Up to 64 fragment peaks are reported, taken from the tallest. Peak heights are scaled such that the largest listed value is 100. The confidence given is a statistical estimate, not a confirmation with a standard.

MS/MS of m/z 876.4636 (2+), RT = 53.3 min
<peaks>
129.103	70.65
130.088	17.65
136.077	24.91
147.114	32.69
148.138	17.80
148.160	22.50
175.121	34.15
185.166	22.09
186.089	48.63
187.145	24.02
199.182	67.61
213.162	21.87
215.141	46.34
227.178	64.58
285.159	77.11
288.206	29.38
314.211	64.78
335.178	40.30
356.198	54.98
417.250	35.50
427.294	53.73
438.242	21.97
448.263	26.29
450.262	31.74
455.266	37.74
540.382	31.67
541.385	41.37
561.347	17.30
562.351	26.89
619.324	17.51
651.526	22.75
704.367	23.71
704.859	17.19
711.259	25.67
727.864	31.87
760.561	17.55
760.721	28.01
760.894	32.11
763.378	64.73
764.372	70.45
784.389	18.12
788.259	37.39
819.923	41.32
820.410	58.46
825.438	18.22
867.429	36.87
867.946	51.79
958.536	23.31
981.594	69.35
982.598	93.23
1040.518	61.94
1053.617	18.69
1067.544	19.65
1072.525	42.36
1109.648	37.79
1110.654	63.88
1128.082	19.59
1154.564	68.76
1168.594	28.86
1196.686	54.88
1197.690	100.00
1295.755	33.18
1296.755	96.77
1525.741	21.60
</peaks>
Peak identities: 175.121 y1, 288.206 y2, 417.250 y3, 764.372 y6, 1040.518 y8, 1154.564 y9, 727.864 y12^2+, 1525.741 y13, 763.378 y13^2+, 819.923 y14^2+, 227.178 b2, 438.242 b8^2+, 199.182 a2, 867.946 prec-NH3^2+, 136.077 immonium Y
Putative peptide: ILAGDKNYITMDELR
Probability correct: 99%
Modifications: none
Calculated monoisotopic mass: 1750.8924 Da
Error: +11.6 ppm
Bond coverage: 10 of 14
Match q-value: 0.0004
Protein's organism: Homo sapiens
Neutral mass: 1750.913 Da
Order taken from the database: G4-K6, T10-D12

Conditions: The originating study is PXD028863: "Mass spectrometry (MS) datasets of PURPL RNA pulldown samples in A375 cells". The sample is from Homo sapiens. Cleaved with trypsin. Instrument and fragmentation method: Orbitrap Fusion, HCD.